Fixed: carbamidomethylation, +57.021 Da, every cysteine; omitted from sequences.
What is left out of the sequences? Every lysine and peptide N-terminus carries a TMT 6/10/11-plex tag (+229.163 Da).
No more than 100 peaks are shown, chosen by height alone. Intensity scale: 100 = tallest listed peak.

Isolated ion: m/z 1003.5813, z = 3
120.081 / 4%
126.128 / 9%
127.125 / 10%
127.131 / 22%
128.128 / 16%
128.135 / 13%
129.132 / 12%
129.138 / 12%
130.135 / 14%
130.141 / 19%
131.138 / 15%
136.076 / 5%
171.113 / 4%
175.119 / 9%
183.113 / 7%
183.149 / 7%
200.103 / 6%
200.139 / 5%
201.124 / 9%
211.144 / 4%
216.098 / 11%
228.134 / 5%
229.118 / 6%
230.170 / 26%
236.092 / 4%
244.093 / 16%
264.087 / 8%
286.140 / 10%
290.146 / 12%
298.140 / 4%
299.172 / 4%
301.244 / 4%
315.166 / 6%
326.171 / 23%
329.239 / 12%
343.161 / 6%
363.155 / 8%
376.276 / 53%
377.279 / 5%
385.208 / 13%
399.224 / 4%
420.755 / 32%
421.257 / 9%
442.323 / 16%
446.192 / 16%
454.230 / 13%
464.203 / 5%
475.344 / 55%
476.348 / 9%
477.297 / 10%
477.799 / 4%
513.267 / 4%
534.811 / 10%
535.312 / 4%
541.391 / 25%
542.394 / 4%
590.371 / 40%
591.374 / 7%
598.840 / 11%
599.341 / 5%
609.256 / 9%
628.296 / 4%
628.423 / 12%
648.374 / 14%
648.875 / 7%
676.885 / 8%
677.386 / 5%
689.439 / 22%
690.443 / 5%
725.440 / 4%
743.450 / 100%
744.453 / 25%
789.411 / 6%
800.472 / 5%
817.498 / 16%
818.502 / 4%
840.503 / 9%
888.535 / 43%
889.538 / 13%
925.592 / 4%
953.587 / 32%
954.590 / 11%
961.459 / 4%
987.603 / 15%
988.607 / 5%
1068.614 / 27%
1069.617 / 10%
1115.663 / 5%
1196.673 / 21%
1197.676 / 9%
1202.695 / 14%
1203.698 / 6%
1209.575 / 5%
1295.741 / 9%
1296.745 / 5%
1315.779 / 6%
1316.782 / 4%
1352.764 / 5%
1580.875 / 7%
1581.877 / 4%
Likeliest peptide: VLVSDPIDQVGLDILSQVAQVDVK, 99%
Molecular formula: C129[13C]8H232N30[15N]2O42 | Calculated monoisotopic mass: 3007.7211 Da | Explained intensity: 82% | Cleavages seen: 22 of 23 | Measured neutral mass: 3007.722 Da | Residues whose order the peaks leave open: L12-D13
Explained peaks:
mz,ion
126.128,reporter
127.125,reporter
127.131,reporter
128.128,reporter
128.135,reporter
129.132,reporter
129.138,reporter
130.135,reporter
130.141,reporter
131.138,reporter
171.113,internal GL
183.113,internal LS-18
183.149,internal PI-28
200.103,internal AQ
200.139,internal QV-28
201.124,internal LS
211.144,internal PI
216.098,internal SQ
228.134,internal QV
229.118,internal ID
230.170,intact tag
244.093,internal DQ
286.140,internal GLD
299.172,internal QVA
301.244,a1
315.166,internal SQV
326.171,internal DPI
329.239,b1
343.161,internal DQV
376.276,y1
377.279,y1 isotope
385.208,internal VGLD
399.224,internal GLDI
442.323,b2
454.230,internal PIDQ
475.344,y2
476.348,y2 isotope
541.391,b3
542.394,b3 isotope
590.371,y3
591.374,y3 isotope
628.423,b4
689.439,y4
690.443,y4 isotope
725.440,b5-18
743.450,b5
744.453,b5 isotope
800.472,y5-17
817.498,y5
818.502,y5 isotope
840.503,b6
888.535,y6
889.538,y6 isotope
925.592,a7
953.587,b7
954.590,b7 isotope
987.603,y7
988.607,y7 isotope
1068.614,b8
1069.617,b8 isotope
1115.663,y8
1196.673,b9
1197.676,b9 isotope
1202.695,y9
1203.698,y9 isotope
1295.741,b10
1296.745,b10 isotope
1315.779,y10
1316.782,y10 isotope
1352.764,b11
1580.875,b13
1581.877,b13 isotope

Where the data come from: The material is from Synechococcus elongatus PCC 7942 = FACHB-805. Conditions of this sample: strain: PCC 7942. Proteins were cut into peptides with trypsin. Data acquired on Q Exactive HF.